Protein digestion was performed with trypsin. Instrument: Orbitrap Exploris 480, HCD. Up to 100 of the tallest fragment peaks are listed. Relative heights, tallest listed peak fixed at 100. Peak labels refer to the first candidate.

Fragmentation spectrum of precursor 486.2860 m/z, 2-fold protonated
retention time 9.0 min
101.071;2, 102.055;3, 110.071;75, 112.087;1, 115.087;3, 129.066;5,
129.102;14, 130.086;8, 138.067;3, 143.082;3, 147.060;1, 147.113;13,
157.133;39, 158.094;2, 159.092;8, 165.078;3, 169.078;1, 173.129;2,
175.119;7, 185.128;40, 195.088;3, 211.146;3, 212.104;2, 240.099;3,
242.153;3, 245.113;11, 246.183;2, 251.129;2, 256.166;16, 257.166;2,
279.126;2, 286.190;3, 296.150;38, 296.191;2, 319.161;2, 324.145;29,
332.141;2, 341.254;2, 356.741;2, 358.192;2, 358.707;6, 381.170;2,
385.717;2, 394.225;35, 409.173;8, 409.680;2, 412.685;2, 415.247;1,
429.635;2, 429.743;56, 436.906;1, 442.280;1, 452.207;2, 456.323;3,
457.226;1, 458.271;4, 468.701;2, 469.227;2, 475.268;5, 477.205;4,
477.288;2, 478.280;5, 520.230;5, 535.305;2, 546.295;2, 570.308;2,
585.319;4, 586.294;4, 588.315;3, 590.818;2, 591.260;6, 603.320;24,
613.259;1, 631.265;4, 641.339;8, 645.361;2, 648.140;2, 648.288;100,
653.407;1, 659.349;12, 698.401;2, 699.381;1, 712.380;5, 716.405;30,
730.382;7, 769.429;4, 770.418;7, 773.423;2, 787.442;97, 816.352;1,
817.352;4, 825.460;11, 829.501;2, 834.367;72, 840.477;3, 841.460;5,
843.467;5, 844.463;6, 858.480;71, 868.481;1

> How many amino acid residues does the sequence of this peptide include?
9 residues in total.

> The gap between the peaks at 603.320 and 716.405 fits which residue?
Measured gap 113.085 versus residue mass 113.084: a match to leucine or isoleucine (L/I).

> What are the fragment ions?
101.071 is immonium Q | 112.087 is immonium R-NH3 | 115.087 is internal-AA-CO | 129.102 is y1-H2O | 130.086 is y1-NH3 | 143.082 is internal-AA | 147.113 is y1 | 157.133 is a2 | 185.128 is b2 | 245.113 is y2-NH3 | 256.166 is b3 | 319.161 is y3 | 358.707 is y6²⁺ | 394.225 is y7²⁺ | 429.743 is y8²⁺ | 586.294 is y5-NH3 | 603.320 is y5 | 653.407 is b6 | 698.401 is y6-H2O | 699.381 is y6-NH3 | 716.405 is y6 | 769.429 is y7-H2O | 770.418 is y7-NH3 | 787.442 is y7 | 825.460 is b8 | 840.477 is y8-H2O | 841.460 is y8-NH3 | 858.480 is y8

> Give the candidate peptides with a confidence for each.
1. IAALQRGDK, 99%

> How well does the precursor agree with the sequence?
theoretical_mz=486.2853; error=+1.5 ppm.